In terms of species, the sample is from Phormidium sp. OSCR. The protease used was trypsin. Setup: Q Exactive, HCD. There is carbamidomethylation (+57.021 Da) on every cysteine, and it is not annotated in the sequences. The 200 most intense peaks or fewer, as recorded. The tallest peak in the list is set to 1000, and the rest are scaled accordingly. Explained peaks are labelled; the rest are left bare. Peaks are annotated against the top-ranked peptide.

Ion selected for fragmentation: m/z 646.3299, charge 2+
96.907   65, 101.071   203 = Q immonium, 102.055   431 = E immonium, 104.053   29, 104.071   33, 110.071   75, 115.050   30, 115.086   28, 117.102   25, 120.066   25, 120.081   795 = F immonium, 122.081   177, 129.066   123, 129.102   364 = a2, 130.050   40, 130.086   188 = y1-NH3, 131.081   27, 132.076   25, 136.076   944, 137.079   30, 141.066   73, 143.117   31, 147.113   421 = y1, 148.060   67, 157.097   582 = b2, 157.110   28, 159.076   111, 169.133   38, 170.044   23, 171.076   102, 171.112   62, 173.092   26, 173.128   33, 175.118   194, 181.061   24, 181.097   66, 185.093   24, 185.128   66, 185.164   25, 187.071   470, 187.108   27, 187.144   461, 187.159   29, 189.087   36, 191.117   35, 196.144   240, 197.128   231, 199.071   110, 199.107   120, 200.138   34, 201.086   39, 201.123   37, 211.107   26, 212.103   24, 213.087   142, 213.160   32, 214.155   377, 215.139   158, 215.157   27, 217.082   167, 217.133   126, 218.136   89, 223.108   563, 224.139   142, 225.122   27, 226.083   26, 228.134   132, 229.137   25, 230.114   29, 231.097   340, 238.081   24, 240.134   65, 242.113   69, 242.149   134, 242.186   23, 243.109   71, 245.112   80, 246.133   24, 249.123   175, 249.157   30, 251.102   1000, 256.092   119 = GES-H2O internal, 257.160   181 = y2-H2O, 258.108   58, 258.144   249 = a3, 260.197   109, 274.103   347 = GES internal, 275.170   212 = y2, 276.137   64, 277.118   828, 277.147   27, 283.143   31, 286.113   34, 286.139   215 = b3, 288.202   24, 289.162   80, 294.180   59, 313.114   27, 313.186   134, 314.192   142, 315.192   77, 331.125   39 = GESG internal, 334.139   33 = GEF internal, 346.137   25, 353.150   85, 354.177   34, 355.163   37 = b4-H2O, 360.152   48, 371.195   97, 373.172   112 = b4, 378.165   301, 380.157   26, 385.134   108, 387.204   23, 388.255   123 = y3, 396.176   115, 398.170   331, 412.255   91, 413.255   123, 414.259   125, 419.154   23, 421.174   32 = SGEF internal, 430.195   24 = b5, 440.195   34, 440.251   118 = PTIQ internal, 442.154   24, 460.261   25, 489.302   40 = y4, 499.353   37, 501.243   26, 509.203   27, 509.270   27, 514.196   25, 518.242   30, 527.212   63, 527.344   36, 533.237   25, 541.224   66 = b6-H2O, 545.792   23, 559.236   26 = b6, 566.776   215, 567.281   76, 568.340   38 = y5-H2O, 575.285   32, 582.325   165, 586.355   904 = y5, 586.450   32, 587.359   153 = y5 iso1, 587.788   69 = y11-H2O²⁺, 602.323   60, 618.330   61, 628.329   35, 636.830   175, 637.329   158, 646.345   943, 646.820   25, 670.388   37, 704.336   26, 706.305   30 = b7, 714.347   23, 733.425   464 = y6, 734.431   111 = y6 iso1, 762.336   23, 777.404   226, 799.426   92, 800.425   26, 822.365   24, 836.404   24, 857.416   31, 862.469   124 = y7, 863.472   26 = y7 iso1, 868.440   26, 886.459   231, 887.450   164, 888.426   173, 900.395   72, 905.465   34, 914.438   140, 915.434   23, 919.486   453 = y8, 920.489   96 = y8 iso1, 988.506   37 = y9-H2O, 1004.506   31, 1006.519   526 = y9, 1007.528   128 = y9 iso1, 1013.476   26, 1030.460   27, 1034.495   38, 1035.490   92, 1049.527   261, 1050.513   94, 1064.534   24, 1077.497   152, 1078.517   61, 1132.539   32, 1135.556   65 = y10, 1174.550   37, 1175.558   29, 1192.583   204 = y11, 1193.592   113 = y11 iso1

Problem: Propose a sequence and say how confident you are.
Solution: VGESGEFPTIQK (confident, 99%)

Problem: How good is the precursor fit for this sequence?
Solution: Theoretical m/z 646.3301; mass error -0.3 ppm.

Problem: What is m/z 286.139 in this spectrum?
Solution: Identity of m/z 286.139: b3 - the first 3 residues (VGE), charge 1+.

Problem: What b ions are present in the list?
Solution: b2, b3, b4, b5, b6 and b7.

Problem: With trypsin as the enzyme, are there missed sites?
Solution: Count: 0.